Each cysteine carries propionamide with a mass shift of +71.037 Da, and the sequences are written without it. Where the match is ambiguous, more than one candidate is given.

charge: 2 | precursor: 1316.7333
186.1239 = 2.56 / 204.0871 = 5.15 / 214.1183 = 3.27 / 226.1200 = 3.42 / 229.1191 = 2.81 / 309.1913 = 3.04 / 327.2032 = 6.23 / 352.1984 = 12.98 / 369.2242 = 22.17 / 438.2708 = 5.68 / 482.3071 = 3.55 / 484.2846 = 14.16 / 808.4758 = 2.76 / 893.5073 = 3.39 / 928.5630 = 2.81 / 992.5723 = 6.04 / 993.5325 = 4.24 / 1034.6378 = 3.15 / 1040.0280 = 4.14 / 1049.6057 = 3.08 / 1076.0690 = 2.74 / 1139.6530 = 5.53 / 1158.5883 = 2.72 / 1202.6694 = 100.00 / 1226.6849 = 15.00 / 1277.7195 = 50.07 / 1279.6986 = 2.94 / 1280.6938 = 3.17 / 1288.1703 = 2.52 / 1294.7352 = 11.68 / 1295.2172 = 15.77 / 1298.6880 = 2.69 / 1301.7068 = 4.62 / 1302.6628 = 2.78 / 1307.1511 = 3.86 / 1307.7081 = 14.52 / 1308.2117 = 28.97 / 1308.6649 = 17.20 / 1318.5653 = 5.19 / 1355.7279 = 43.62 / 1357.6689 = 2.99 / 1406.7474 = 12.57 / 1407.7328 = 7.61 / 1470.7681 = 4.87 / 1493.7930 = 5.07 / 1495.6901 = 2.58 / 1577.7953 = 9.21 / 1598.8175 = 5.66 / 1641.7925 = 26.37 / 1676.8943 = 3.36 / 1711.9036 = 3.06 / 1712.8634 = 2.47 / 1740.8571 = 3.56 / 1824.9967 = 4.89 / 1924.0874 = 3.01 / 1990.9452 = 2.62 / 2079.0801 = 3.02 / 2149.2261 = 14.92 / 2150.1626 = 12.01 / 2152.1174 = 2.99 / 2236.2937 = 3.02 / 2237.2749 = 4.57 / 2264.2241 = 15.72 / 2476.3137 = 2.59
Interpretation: VEVRPQVLIQDESPNVTVFIPPR 90%
Modified residues: none
Molecular formula: C119H194N32O35
Backbone bonds with an ion: 12 of 22
Observed mass: 2631.452 Da
Stretches of unproven order: V1-E2, V3-R4, P5-V7, P14-N15, V16-F19, P21-R23
Fragment ions:
ion	m/z
int NV-CO	186.1239
int NV	214.1183
int PQ	226.1200
b2	229.1191
y3-NH3	352.1984
y3	369.2242
int PQVL	438.2708
y4	482.3071
b4	484.2846
b7	808.4758
y8	928.5630
b18-H2O 2+	993.5325
b9	1034.6378
b19 2+	1076.0690
y10	1139.6530
y21 2+	1202.6694
y11	1226.6849
b11	1277.7195
precursor-H2O 2+	1307.7081
precursor-NH3 2+	1308.2117
y12	1355.7279
b12	1406.7474
y13	1470.7681
b13	1493.7930
y14	1598.8175
y15	1711.9036
y16	1824.9967
b20	2264.2241

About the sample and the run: Proteolytic enzyme: trypsin. Peptides were fragmented with HCD and the spectra were recorded on Orbitrap Exploris 240.